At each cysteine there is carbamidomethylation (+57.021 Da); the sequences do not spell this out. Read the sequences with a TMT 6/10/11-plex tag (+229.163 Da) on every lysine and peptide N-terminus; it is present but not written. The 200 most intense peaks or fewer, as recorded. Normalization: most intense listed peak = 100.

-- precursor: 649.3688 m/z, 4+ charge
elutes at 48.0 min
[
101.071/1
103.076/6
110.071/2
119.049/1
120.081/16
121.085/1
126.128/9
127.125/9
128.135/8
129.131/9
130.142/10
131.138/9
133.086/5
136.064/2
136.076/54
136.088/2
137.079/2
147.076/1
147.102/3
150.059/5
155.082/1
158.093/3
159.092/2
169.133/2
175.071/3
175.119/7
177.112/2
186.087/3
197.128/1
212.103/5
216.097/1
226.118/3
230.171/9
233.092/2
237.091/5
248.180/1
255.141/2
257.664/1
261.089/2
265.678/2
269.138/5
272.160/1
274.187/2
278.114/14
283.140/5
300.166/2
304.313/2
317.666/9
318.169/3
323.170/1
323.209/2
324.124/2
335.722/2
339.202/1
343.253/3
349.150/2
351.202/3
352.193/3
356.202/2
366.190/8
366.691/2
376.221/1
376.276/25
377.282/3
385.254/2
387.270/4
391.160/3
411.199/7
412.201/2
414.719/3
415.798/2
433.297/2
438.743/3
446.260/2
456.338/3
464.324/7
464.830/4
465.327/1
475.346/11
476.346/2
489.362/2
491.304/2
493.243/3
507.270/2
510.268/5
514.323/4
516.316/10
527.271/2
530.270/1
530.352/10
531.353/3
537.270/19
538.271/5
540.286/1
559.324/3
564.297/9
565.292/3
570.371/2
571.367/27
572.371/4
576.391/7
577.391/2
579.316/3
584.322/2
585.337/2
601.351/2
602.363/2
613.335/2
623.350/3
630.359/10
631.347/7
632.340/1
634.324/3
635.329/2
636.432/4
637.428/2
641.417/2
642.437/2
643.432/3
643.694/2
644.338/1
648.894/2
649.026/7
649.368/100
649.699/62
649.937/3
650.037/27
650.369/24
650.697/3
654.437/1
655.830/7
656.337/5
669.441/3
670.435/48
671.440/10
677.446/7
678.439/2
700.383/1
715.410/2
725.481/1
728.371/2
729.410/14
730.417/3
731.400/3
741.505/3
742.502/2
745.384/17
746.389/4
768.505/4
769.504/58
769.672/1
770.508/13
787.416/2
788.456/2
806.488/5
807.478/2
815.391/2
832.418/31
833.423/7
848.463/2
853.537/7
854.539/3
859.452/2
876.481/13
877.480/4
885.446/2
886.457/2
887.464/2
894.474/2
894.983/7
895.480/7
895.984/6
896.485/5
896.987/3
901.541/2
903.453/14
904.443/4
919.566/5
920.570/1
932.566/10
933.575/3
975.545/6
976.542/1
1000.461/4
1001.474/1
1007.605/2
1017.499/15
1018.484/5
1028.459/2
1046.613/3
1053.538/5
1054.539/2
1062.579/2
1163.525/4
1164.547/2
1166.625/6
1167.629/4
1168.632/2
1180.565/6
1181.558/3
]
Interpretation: FCPPPPQIPNAQVIETTVK
Probability correct: 99%
Next best: none in contention
Modifications: only the fixed ones
Formula: C113[13C]8H194N26[15N]2O32S
Mass error: +4.5 ppm
Explained intensity: 24%
Cleavages seen: 10 of 18
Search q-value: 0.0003
Matched peaks: 101.07: imm. Q, 120.08: imm. F, 121.09: imm. F M+1, 126.13: tag reporter, 127.13: tag reporter, 128.14: tag reporter, 129.13: tag reporter, 130.14: tag reporter, 131.14: tag reporter, 230.17: whole tag, 376.28: y1, 377.28: y1 M+1, 475.35: y2, 476.35: y2 M+1, 537.27: b2, 538.27: b2 M+1, 576.39: y3, 577.39: y3 M+1, 634.32: b3, 635.33: b3 M+1, 649.37: parent++++, 677.45: y4, 806.49: y5, 919.57: y6, 920.57: y6 M+1, 1053.54: b7, 1054.54: b7 M+1, 1166.63: b8, 1167.63: b8 M+1, 1168.63: b8 M+2

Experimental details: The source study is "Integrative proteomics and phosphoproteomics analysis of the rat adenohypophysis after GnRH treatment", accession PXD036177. Origin (species): Rattus norvegicus. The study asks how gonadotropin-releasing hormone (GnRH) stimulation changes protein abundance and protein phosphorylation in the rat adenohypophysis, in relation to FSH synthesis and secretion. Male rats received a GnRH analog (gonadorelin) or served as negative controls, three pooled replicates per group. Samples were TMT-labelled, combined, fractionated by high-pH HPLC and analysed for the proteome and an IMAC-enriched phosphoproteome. Digestion enzyme: trypsin. The peptide ions were fragmented by HCD; the mass spectrometer was Q Exactive HF.